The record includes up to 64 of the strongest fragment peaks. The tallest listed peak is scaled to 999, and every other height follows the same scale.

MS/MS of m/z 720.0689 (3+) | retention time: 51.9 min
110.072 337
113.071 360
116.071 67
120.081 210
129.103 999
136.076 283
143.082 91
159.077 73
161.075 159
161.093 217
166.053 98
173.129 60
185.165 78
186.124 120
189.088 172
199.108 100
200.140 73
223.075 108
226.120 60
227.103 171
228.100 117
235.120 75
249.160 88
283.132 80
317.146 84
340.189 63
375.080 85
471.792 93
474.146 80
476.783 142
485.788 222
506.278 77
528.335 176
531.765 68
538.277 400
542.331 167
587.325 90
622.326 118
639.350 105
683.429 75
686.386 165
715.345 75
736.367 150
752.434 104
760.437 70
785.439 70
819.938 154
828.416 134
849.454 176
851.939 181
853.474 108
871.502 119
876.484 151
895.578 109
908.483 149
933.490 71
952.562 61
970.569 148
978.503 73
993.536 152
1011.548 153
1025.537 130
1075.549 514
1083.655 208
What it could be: {"STGAAKAVGKVIPELNGKLTGM(ox)": 0.50, "STGAAKAVGKVLPELNGKLTGM(ox)": 0.50}
Neutral mass: 2157.185 Da
Explained peaks, assuming the first:
159.08: y2-CH4SO+
161.09: a2+
166.05: y1+
189.09: b2+
223.08: y2+
228.10: b3-H2O+
317.15: b4+
340.19: internal IPE
476.78: b11-H2O++
485.79: b11++
506.28: y10-CH4SO++
538.28: y10++
542.33: b12++
622.33: y6+
639.35: internal PELNGK
686.39: b8+
736.37: y7+
760.44: b16-NH3++
849.45: y8+
871.50: b10+
952.56: b11-H2O+
970.57: b11+
978.50: y9+
1011.55: y10-CH4SO+
1075.55: y10+
1083.66: b12+

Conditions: Organisms in this study: Escherichia coli and Homo sapiens. Sample conditions: strain: A549; material: cells. Sample preparation did not include digestion with a protease. Spectra were acquired by HCD fragmentation; the instrument was Orbitrap Exploris 480.